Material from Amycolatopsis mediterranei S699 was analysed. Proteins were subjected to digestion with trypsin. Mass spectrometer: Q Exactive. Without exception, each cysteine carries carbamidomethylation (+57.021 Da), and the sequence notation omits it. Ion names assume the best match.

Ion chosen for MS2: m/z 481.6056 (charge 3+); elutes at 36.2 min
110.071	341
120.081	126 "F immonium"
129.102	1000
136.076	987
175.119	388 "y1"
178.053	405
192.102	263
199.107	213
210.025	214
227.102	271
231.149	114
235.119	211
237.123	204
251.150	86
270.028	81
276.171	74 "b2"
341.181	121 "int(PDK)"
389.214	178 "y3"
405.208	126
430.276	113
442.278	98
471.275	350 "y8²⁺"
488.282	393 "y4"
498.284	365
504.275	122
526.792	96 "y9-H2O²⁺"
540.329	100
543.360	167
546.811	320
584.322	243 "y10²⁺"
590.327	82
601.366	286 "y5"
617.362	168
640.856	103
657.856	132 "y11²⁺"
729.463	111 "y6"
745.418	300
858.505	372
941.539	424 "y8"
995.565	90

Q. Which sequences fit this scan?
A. KFPEPDKLVVDR
Match probability: 0.99
Likely interfering peptide: YTSPHLQLVTER, 3+, precursor 481.92. Ions: 405.21 (y3), 504.28 (y4), 617.36 (y5), 745.42 (y6), 858.51 (y7), 995.57 (y8)